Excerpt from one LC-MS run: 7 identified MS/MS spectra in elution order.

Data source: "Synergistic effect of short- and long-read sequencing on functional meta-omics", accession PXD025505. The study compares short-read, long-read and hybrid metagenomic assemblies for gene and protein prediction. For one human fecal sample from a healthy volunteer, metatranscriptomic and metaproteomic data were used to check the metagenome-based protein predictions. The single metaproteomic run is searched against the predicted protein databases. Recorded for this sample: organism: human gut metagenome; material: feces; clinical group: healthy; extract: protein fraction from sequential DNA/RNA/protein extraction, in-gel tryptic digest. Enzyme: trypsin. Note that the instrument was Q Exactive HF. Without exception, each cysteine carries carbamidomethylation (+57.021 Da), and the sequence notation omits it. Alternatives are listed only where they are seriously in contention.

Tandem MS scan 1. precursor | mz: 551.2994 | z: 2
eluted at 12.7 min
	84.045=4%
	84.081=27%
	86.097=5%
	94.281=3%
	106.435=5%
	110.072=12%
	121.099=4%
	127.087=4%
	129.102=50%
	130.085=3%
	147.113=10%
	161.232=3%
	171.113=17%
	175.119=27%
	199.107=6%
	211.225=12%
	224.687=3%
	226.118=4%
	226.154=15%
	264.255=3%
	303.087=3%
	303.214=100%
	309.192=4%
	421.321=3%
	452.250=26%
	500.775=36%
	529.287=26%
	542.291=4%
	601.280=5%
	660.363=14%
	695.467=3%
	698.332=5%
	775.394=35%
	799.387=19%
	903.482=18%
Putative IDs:
1) TPKDEIDKR 99%
Fragment ions:
	84.045=4% [imm. E-H2O]
	84.081=27% [imm. K-NH3]
	86.097=5% [imm. L/I]
	94.281=3% [unassigned]
	106.435=5% [unassigned]
	110.072=12% [unassigned]
	121.099=4% [unassigned]
	127.087=4% [unassigned]
	129.102=50% [unassigned]
	130.085=3% [unassigned]
	147.113=10% [unassigned]
	161.232=3% [unassigned]
	171.113=17% [a2]
	175.119=27% [y1]
	199.107=6% [b2]
	211.225=12% [unassigned]
	224.687=3% [unassigned]
	226.118=4% [unassigned]
	226.154=15% [internal-PK]
	264.255=3% [unassigned]
	303.087=3% [unassigned]
	303.214=100% [y2]
	309.192=4% [b3-H2O]
	421.321=3% [unassigned]
	452.250=26% [y7^2]
	500.775=36% [y8^2]
	529.287=26% [unassigned]
	542.291=4% [precursor-H2O^2]
	601.280=5% [unassigned]
	660.363=14% [y5]
	695.467=3% [unassigned]
	698.332=5% [internal-PKDEID]
	775.394=35% [y6]
	799.387=19% [b7]
	903.482=18% [y7]

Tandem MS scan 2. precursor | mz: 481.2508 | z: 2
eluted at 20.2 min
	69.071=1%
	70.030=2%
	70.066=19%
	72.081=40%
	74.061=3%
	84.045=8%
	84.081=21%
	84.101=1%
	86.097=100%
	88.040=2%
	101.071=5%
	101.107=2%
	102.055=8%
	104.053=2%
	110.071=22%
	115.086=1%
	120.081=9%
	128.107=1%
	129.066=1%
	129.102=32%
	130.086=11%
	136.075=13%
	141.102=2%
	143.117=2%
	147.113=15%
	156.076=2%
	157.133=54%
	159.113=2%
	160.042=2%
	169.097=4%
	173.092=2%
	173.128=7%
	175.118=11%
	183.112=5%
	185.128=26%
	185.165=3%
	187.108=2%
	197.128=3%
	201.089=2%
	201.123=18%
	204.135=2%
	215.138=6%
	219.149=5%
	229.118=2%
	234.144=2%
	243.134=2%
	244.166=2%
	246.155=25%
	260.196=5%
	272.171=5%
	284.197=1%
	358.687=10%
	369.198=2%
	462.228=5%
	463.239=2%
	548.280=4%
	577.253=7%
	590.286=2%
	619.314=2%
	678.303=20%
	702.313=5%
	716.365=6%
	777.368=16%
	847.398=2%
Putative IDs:
1) AIVTDTDAR 99%
Fragment ions:
	69.071=1% [unassigned]
	70.030=2% [unassigned]
	70.066=19% [unassigned]
	72.081=40% [imm. V]
	74.061=3% [imm. T]
	84.045=8% [unassigned]
	84.081=21% [unassigned]
	84.101=1% [unassigned]
	86.097=100% [imm. L/I]
	88.040=2% [imm. D]
	101.071=5% [unassigned]
	101.107=2% [unassigned]
	102.055=8% [unassigned]
	104.053=2% [unassigned]
	110.071=22% [unassigned]
	115.086=1% [unassigned]
	120.081=9% [unassigned]
	128.107=1% [unassigned]
	129.066=1% [unassigned]
	129.102=32% [unassigned]
	130.086=11% [unassigned]
	136.075=13% [unassigned]
	141.102=2% [unassigned]
	143.117=2% [unassigned]
	147.113=15% [unassigned]
	156.076=2% [unassigned]
	157.133=54% [a2]
	159.113=2% [unassigned]
	160.042=2% [unassigned]
	169.097=4% [unassigned]
	173.092=2% [unassigned]
	173.128=7% [internal-VT-CO]
	175.118=11% [y1]
	183.112=5% [internal-VT-H2O]
	185.128=26% [b2]
	185.165=3% [unassigned]
	187.108=2% [unassigned]
	197.128=3% [unassigned]
	201.089=2% [unassigned]
	201.123=18% [internal-VT]
	204.135=2% [unassigned]
	215.138=6% [unassigned]
	219.149=5% [unassigned]
	229.118=2% [unassigned]
	234.144=2% [unassigned]
	243.134=2% [unassigned]
	244.166=2% [unassigned]
	246.155=25% [y2]
	260.196=5% [unassigned]
	272.171=5% [unassigned]
	284.197=1% [b3]
	358.687=10% [unassigned]
	369.198=2% [unassigned]
	462.228=5% [y4]
	463.239=2% [unassigned]
	548.280=4% [unassigned]
	577.253=7% [y5]
	590.286=2% [unassigned]
	619.314=2% [unassigned]
	678.303=20% [y6]
	702.313=5% [unassigned]
	716.365=6% [unassigned]
	777.368=16% [y7]
	847.398=2% [unassigned]

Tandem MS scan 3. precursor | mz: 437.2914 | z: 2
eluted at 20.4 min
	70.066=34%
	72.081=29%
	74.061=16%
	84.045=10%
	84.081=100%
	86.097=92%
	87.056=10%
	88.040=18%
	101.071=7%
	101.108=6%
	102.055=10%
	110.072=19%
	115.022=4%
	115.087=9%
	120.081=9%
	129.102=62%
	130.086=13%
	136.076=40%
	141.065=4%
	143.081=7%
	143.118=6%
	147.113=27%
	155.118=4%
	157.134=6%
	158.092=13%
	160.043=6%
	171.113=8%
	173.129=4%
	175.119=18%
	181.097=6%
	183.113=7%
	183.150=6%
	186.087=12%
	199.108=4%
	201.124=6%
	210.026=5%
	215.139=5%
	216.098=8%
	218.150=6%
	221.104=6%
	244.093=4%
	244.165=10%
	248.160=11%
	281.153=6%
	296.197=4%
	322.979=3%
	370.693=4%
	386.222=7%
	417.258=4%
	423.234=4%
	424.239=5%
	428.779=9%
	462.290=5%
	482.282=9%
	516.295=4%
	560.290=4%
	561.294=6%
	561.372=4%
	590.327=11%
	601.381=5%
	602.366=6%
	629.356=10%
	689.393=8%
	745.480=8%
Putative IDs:
1) KAIVTLTK 98%
Fragment ions:
	70.066=34% [unassigned]
	72.081=29% [imm. V]
	74.061=16% [imm. T]
	84.045=10% [unassigned]
	84.081=100% [imm. K-NH3]
	86.097=92% [imm. L/I]
	87.056=10% [unassigned]
	88.040=18% [unassigned]
	101.071=7% [unassigned]
	101.108=6% [a1]
	102.055=10% [unassigned]
	110.072=19% [unassigned]
	115.022=4% [unassigned]
	115.087=9% [unassigned]
	120.081=9% [unassigned]
	129.102=62% [y1-H2O]
	130.086=13% [y1-NH3]
	136.076=40% [unassigned]
	141.065=4% [unassigned]
	143.081=7% [unassigned]
	143.118=6% [unassigned]
	147.113=27% [y1]
	155.118=4% [unassigned]
	157.134=6% [unassigned]
	158.092=13% [unassigned]
	160.043=6% [unassigned]
	171.113=8% [unassigned]
	173.129=4% [unassigned]
	175.119=18% [unassigned]
	181.097=6% [unassigned]
	183.113=7% [b2-NH3]
	183.150=6% [unassigned]
	186.087=12% [unassigned]
	199.108=4% [unassigned]
	201.124=6% [unassigned]
	210.026=5% [unassigned]
	215.139=5% [unassigned]
	216.098=8% [unassigned]
	218.150=6% [unassigned]
	221.104=6% [unassigned]
	244.093=4% [unassigned]
	244.165=10% [unassigned]
	248.160=11% [y2]
	281.153=6% [unassigned]
	296.197=4% [b3-NH3]
	322.979=3% [unassigned]
	370.693=4% [unassigned]
	386.222=7% [unassigned]
	417.258=4% [unassigned]
	423.234=4% [unassigned]
	424.239=5% [unassigned]
	428.779=9% [precursor-NH3^2]
	462.290=5% [y4]
	482.282=9% [unassigned]
	516.295=4% [unassigned]
	560.290=4% [unassigned]
	561.294=6% [unassigned]
	561.372=4% [unassigned]
	590.327=11% [unassigned]
	601.381=5% [unassigned]
	602.366=6% [unassigned]
	629.356=10% [unassigned]
	689.393=8% [unassigned]
	745.480=8% [y7]

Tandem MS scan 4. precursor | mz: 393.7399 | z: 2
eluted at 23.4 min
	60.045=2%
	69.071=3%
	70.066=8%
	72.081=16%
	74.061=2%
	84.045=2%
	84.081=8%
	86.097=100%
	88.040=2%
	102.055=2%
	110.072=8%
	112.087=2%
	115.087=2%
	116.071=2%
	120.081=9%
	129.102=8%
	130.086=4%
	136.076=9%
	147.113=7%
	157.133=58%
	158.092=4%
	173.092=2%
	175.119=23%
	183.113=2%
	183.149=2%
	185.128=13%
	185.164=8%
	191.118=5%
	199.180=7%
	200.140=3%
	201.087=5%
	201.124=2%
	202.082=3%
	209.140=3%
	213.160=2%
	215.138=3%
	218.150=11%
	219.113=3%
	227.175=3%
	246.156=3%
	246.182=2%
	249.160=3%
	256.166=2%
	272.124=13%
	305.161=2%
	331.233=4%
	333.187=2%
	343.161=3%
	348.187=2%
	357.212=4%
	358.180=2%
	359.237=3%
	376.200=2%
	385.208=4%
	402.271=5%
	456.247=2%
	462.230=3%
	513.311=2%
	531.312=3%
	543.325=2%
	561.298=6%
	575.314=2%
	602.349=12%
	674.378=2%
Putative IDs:
1) AIAEAIAK 99%
Fragment ions:
	60.045=2% [unassigned]
	69.071=3% [unassigned]
	70.066=8% [unassigned]
	72.081=16% [unassigned]
	74.061=2% [unassigned]
	84.045=2% [imm. E-H2O]
	84.081=8% [imm. K-NH3]
	86.097=100% [imm. L/I]
	88.040=2% [unassigned]
	102.055=2% [imm. E]
	110.072=8% [unassigned]
	112.087=2% [unassigned]
	115.087=2% [unassigned]
	116.071=2% [unassigned]
	120.081=9% [unassigned]
	129.102=8% [y1-H2O]
	130.086=4% [y1-NH3]
	136.076=9% [unassigned]
	147.113=7% [y1]
	157.133=58% [a2]
	158.092=4% [unassigned]
	173.092=2% [internal-AE-CO]
	175.119=23% [unassigned]
	183.113=2% [unassigned]
	183.149=2% [unassigned]
	185.128=13% [b2]
	185.164=8% [unassigned]
	191.118=5% [unassigned]
	199.180=7% [unassigned]
	200.140=3% [y2-H2O]
	201.087=5% [internal-AE]
	201.124=2% [y2-NH3]
	202.082=3% [unassigned]
	209.140=3% [unassigned]
	213.160=2% [unassigned]
	215.138=3% [unassigned]
	218.150=11% [y2]
	219.113=3% [unassigned]
	227.175=3% [unassigned]
	246.156=3% [unassigned]
	246.182=2% [unassigned]
	249.160=3% [unassigned]
	256.166=2% [b3]
	272.124=13% [internal-AEA]
	305.161=2% [unassigned]
	331.233=4% [y3]
	333.187=2% [unassigned]
	343.161=3% [unassigned]
	348.187=2% [unassigned]
	357.212=4% [a4]
	358.180=2% [unassigned]
	359.237=3% [unassigned]
	376.200=2% [unassigned]
	385.208=4% [b4]
	402.271=5% [y4]
	456.247=2% [b5]
	462.230=3% [unassigned]
	513.311=2% [unassigned]
	531.312=3% [y5]
	543.325=2% [unassigned]
	561.298=6% [unassigned]
	575.314=2% [unassigned]
	602.349=12% [y6]
	674.378=2% [unassigned]

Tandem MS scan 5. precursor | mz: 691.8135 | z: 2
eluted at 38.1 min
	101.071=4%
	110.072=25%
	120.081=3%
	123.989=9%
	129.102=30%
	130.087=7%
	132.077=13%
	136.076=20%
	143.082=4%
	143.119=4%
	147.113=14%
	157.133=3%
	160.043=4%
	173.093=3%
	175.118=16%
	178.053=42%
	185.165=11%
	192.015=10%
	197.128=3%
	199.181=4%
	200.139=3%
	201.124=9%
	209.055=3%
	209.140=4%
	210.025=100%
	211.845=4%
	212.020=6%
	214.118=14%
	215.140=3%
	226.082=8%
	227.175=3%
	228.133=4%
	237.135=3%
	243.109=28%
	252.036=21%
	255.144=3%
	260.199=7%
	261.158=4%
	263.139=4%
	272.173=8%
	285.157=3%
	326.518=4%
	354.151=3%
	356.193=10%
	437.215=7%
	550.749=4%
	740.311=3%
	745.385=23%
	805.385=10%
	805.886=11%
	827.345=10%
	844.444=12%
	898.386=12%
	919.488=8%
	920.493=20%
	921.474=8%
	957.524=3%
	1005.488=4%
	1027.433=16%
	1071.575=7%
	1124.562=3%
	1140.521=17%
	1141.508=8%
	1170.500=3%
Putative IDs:
1) NQIEASTSDFDR 99%
Fragment ions:
	101.071=4% [imm. Q]
	110.072=25% [unassigned]
	120.081=3% [imm. F]
	123.989=9% [unassigned]
	129.102=30% [unassigned]
	130.087=7% [unassigned]
	132.077=13% [unassigned]
	136.076=20% [unassigned]
	143.082=4% [unassigned]
	143.119=4% [unassigned]
	147.113=14% [unassigned]
	157.133=3% [unassigned]
	160.043=4% [unassigned]
	173.093=3% [unassigned]
	175.118=16% [y1]
	178.053=42% [unassigned]
	185.165=11% [unassigned]
	192.015=10% [unassigned]
	197.128=3% [unassigned]
	199.181=4% [unassigned]
	200.139=3% [unassigned]
	201.124=9% [unassigned]
	209.055=3% [unassigned]
	209.140=4% [unassigned]
	210.025=100% [unassigned]
	211.845=4% [unassigned]
	212.020=6% [unassigned]
	214.118=14% [unassigned]
	215.140=3% [unassigned]
	226.082=8% [b2-NH3]
	227.175=3% [unassigned]
	228.133=4% [unassigned]
	237.135=3% [unassigned]
	243.109=28% [b2]
	252.036=21% [unassigned]
	255.144=3% [unassigned]
	260.199=7% [unassigned]
	261.158=4% [unassigned]
	263.139=4% [unassigned]
	272.173=8% [unassigned]
	285.157=3% [unassigned]
	326.518=4% [unassigned]
	354.151=3% [unassigned]
	356.193=10% [b3]
	437.215=7% [y3]
	550.749=4% [unassigned]
	740.311=3% [y6]
	745.385=23% [unassigned]
	805.385=10% [unassigned]
	805.886=11% [unassigned]
	827.345=10% [y7]
	844.444=12% [unassigned]
	898.386=12% [y8]
	919.488=8% [unassigned]
	920.493=20% [unassigned]
	921.474=8% [unassigned]
	957.524=3% [unassigned]
	1005.488=4% [unassigned]
	1027.433=16% [y9]
	1071.575=7% [unassigned]
	1124.562=3% [unassigned]
	1140.521=17% [y10]
	1141.508=8% [unassigned]
	1170.500=3% [unassigned]

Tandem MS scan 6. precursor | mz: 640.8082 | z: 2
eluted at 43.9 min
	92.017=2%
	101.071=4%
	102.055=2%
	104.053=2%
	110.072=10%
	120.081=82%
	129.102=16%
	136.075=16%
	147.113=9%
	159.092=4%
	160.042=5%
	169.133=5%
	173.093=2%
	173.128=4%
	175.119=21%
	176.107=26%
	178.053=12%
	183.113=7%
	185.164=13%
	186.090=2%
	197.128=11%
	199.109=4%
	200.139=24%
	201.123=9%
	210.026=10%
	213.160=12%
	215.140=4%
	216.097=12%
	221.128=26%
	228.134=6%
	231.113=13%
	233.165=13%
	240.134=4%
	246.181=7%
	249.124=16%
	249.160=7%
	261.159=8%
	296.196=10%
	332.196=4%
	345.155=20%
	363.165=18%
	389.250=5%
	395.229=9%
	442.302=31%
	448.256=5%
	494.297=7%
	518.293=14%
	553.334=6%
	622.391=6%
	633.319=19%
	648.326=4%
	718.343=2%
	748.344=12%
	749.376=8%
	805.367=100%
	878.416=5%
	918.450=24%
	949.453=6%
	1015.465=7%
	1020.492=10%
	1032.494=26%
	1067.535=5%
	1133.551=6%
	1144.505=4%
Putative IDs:
1) FTNIGDDETLR 99%
Fragment ions:
	92.017=2% [unassigned]
	101.071=4% [unassigned]
	102.055=2% [imm. E]
	104.053=2% [unassigned]
	110.072=10% [unassigned]
	120.081=82% [imm. F]
	129.102=16% [unassigned]
	136.075=16% [unassigned]
	147.113=9% [unassigned]
	159.092=4% [unassigned]
	160.042=5% [unassigned]
	169.133=5% [unassigned]
	173.093=2% [unassigned]
	173.128=4% [unassigned]
	175.119=21% [y1]
	176.107=26% [unassigned]
	178.053=12% [unassigned]
	183.113=7% [unassigned]
	185.164=13% [unassigned]
	186.090=2% [unassigned]
	197.128=11% [internal-TL-H2O]
	199.109=4% [unassigned]
	200.139=24% [internal-NI-CO]
	201.123=9% [unassigned]
	210.026=10% [unassigned]
	213.160=12% [unassigned]
	215.140=4% [internal-TL]
	216.097=12% [internal-TN]
	221.128=26% [a2]
	228.134=6% [internal-NI]
	231.113=13% [b2-H2O]
	233.165=13% [unassigned]
	240.134=4% [unassigned]
	246.181=7% [unassigned]
	249.124=16% [b2]
	249.160=7% [unassigned]
	261.159=8% [unassigned]
	296.196=10% [unassigned]
	332.196=4% [unassigned]
	345.155=20% [b3-H2O]
	363.165=18% [b3]
	389.250=5% [y3]
	395.229=9% [unassigned]
	442.302=31% [unassigned]
	448.256=5% [unassigned]
	494.297=7% [unassigned]
	518.293=14% [y4]
	553.334=6% [unassigned]
	622.391=6% [unassigned]
	633.319=19% [y5]
	648.326=4% [unassigned]
	718.343=2% [unassigned]
	748.344=12% [y6]
	749.376=8% [unassigned]
	805.367=100% [y7]
	878.416=5% [unassigned]
	918.450=24% [y8]
	949.453=6% [unassigned]
	1015.465=7% [y9-NH3]
	1020.492=10% [unassigned]
	1032.494=26% [y9]
	1067.535=5% [unassigned]
	1133.551=6% [y10]
	1144.505=4% [unassigned]

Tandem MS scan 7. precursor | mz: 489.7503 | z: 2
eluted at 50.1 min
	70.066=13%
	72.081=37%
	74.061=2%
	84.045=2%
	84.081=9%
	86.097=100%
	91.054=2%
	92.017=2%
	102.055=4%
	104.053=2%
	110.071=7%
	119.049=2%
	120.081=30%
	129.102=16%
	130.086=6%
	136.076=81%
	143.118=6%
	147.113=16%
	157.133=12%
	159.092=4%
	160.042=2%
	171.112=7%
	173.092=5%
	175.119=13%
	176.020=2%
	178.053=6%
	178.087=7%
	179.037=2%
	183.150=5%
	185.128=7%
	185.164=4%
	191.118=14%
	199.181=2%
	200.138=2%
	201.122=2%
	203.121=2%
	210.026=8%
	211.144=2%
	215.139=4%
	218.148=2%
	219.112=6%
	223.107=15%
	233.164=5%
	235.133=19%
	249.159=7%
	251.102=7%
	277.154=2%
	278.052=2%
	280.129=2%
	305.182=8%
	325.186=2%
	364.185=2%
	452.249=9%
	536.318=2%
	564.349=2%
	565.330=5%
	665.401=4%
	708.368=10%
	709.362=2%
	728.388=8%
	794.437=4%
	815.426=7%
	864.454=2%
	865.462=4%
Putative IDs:
1) YSYLFSAK 99%
Fragment ions:
	70.066=13% [unassigned]
	72.081=37% [unassigned]
	74.061=2% [unassigned]
	84.045=2% [unassigned]
	84.081=9% [imm. K-NH3]
	86.097=100% [imm. L/I]
	91.054=2% [unassigned]
	92.017=2% [unassigned]
	102.055=4% [unassigned]
	104.053=2% [unassigned]
	110.071=7% [unassigned]
	119.049=2% [unassigned]
	120.081=30% [imm. F]
	129.102=16% [y1-H2O]
	130.086=6% [y1-NH3]
	136.076=81% [imm. Y]
	143.118=6% [unassigned]
	147.113=16% [y1]
	157.133=12% [unassigned]
	159.092=4% [unassigned]
	160.042=2% [unassigned]
	171.112=7% [unassigned]
	173.092=5% [unassigned]
	175.119=13% [unassigned]
	176.020=2% [unassigned]
	178.053=6% [unassigned]
	178.087=7% [unassigned]
	179.037=2% [unassigned]
	183.150=5% [unassigned]
	185.128=7% [unassigned]
	185.164=4% [unassigned]
	191.118=14% [unassigned]
	199.181=2% [unassigned]
	200.138=2% [y2-H2O]
	201.122=2% [y2-NH3]
	203.121=2% [unassigned]
	210.026=8% [unassigned]
	211.144=2% [unassigned]
	215.139=4% [unassigned]
	218.148=2% [y2]
	219.112=6% [unassigned]
	223.107=15% [a2]
	233.164=5% [unassigned]
	235.133=19% [unassigned]
	249.159=7% [internal-YL-CO]
	251.102=7% [b2]
	277.154=2% [internal-YL]
	278.052=2% [unassigned]
	280.129=2% [unassigned]
	305.182=8% [y3]
	325.186=2% [unassigned]
	364.185=2% [internal-SYL]
	452.249=9% [y4]
	536.318=2% [unassigned]
	564.349=2% [unassigned]
	565.330=5% [y5]
	665.401=4% [unassigned]
	708.368=10% [unassigned]
	709.362=2% [unassigned]
	728.388=8% [y6]
	794.437=4% [unassigned]
	815.426=7% [y7]
	864.454=2% [unassigned]
	865.462=4% [unassigned]